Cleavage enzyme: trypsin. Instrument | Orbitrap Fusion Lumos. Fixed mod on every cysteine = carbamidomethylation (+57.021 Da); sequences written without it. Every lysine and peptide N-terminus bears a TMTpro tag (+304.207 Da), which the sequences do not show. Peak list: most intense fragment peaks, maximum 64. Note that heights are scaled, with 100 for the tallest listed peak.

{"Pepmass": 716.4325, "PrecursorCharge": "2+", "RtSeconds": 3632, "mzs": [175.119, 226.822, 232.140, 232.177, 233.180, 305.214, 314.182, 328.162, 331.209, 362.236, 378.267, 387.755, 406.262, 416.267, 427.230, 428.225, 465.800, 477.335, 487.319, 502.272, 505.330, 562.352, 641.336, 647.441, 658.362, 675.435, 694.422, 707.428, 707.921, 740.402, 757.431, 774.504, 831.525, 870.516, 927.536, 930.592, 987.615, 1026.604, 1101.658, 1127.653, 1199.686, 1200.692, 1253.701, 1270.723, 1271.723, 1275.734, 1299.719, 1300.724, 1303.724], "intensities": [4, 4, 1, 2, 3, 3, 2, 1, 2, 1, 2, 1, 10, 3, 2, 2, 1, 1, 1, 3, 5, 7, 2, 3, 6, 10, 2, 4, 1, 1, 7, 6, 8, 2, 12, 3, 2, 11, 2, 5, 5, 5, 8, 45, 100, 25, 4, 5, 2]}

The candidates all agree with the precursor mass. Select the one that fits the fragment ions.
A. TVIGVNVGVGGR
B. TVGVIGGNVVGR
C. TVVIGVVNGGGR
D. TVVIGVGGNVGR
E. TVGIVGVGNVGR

Choice E, TVGIVGVGNVGR. b and y ions that find a matching peak: 11 for A, 13 for B, 8 for C, 13 for D and 18 for E.

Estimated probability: 99%
Annotation:
  175.119 y1
  232.140 y2
  305.214 tag ion
  314.182 y3-NH3
  328.162 int GVGN
  331.209 y3
  378.267 a1
  406.262 b1
  428.225 y4-NH3
  477.335 a2
  487.319 b2-H2O
  502.272 y5
  505.330 b2
  562.352 b3
  641.336 y7-NH3
  647.441 a4
  658.362 y7
  675.435 b4
  707.428 p-H2O^2
  707.921 p-NH3^2
  740.402 y8-NH3
  757.431 y8
  774.504 b5
  831.525 b6
  870.516 y9
  927.536 y10
  930.592 b7
  987.615 b8
  1026.604 y11
  1101.658 b9